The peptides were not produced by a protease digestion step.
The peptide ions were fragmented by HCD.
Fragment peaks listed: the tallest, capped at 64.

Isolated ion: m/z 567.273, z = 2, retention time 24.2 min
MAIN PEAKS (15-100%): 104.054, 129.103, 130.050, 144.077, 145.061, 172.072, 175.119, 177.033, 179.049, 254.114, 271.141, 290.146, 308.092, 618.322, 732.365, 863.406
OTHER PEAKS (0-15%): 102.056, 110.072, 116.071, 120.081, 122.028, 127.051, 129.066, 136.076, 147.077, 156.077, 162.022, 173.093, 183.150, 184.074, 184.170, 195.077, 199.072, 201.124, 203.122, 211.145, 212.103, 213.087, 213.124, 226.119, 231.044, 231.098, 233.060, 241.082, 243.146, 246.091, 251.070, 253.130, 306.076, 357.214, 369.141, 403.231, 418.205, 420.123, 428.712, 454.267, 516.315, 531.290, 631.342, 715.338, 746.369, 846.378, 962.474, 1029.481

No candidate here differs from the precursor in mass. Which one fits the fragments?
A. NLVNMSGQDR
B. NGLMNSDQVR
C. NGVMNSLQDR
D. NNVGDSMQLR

Choice C (NGVMNSLQDR).

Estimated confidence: confident
Labelled peaks: 175.119 (y1 +R) | 290.146 (y2 +D) | 418.205 (y3 +Q) | 531.290 (y4 +L) | 618.322 (y5 +S) | 732.365 (y6 +N) | 863.406 (y7 +M) | 962.474 (y8 +V) | 172.072 (b2 +NG) | 271.141 (b3 +V) | 715.338 (y6-NH3) | 846.378 (y7-NH3) | 253.130 (b3-H2O) | 254.114 (b3-NH3) | 144.077 (a2) | 243.146 (a3) | 201.124 (int. SL) | 246.091 (int. MN) | 104.054 (immonium M)